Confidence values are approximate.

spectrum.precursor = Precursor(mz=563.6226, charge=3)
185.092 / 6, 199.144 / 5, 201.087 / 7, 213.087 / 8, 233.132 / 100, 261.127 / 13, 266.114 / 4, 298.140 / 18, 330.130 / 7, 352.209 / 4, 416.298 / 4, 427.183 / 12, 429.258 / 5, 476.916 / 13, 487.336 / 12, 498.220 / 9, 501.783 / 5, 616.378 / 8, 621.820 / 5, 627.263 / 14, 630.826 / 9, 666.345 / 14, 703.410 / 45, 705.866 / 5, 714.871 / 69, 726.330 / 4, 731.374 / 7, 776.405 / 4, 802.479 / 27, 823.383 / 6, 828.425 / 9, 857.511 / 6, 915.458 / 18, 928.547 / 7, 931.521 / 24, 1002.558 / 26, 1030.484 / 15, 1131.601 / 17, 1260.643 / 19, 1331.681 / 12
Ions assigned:
416.298 → y3
487.336 → y4
616.378 → y5
703.410 → y6
352.209 → y6^2
802.479 → y7
931.521 → y8
1002.558 → y9
501.783 → y9^2
1131.601 → y10
1260.643 → y11
630.826 → y11^2
1331.681 → y12
666.345 → y12^2
714.871 → y13^2
476.916 → y13^3
261.127 → b2
621.820 → y11-H2O^2
705.866 → y13-H2O^2
823.383 → b8-CH4SO
233.132 → a2
201.087 → internal AE
298.140 → internal PAE
330.130 → internal AEE
427.183 → internal PAEE
498.220 → internal PAEEA
627.263 → internal PAEEAE
Candidate: M[+15.9949]LPAEEAEVSEALKR
P(correct): 99%
Modifications: oxidation on M1
Elemental formula: C71H121N19O26S
Monoisotopic mass: 1687.8451 Da
Explained intensity: 84%
Bonds covered: 11 of 14
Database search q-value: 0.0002
Protein: Dihydrolipoyl dehydrogenase (lpd, Q8KCW2)
Organism: Chlorobaculum tepidum
Observed mass: 1687.846 Da
Residues whose order the peaks leave open: M1-L2, L13-R15

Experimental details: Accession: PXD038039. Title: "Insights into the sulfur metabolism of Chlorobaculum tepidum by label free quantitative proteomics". Biological source: Chlorobaculum tepidum TLS. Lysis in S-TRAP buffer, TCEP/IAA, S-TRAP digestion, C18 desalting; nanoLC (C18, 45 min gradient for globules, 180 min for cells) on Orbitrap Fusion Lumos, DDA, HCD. Recorded for this sample: material: extracellular sulfur globules; time: 20 hours post incubation. Protease: trypsin. Fragmentation method: HCD.